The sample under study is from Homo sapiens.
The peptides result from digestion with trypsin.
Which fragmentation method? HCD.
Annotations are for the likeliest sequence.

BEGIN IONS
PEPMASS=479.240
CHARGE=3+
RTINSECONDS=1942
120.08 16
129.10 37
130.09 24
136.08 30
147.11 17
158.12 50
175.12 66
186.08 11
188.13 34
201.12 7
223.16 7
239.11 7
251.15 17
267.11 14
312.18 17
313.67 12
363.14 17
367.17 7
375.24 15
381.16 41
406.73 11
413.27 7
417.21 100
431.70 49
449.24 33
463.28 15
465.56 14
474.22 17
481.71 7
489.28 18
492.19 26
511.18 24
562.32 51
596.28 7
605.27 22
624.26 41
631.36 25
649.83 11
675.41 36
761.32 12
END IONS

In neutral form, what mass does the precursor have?
1434.698 Da, i.e. (m/z − 1.00728) × 3.

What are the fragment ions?
175.12: y1
312.18: y2
449.24: y3
562.32: y4
675.41: y5
406.73: y6^2
463.28: y7^2
649.83: y10^2
267.11: b2
511.18: b4
624.26: b5
761.32: b6
381.16: b6^2
239.11: a2

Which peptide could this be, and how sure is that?
HEEDLHILHHR
Confidence: 0.90

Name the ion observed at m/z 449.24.
m/z 449.24: y3, the last 3 residues (HHR), charge 1+.

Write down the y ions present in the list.
y1, y2, y3, y4, y5, y6, y7 and y10.